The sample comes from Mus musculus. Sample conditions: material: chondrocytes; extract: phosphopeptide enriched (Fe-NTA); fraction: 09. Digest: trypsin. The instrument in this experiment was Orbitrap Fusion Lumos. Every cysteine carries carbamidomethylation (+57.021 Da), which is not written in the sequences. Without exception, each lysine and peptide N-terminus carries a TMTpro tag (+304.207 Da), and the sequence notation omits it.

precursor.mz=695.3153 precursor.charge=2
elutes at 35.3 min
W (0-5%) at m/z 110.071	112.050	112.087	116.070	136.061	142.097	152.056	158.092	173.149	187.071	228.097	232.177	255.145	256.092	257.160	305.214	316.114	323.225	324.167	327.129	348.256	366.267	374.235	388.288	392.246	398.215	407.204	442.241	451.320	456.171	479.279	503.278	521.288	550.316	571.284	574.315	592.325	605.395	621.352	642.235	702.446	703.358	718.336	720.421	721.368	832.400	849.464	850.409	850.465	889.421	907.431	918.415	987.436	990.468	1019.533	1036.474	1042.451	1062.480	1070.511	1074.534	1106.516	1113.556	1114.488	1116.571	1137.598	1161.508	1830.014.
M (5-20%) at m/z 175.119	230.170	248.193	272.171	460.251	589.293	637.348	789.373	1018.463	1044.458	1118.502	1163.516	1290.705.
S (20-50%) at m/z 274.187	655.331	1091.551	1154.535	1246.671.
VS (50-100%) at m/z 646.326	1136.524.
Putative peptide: S(ph)EAEEGEVR
Estimated confidence: 99%
Precursor error: +1.1 ppm | Share of listed intensity explained: 29% | Bond coverage: 7 of 8 | Observed mass: 1388.616 Da
Fragment ions: 175.119 -> y1, 274.187 -> y2, 460.251 -> y4, 589.293 -> y5, 718.336 -> y6, 789.373 -> y7, 918.415 -> y8, 158.092 -> y1-NH3, 257.160 -> y2-NH3, 442.241 -> y4-H2O, 571.284 -> y5-H2O, 503.278 -> b2-H3PO4, 574.315 -> b3-H3PO4, 703.358 -> b4-H3PO4, 832.400 -> b5-H3PO4, 889.421 -> b6-H3PO4, 1018.463 -> b7-H3PO4, 646.326 -> parent-H3PO4++, 316.114 -> internal EEG, 112.087 -> imm(R-NH3), 305.214 -> whole tag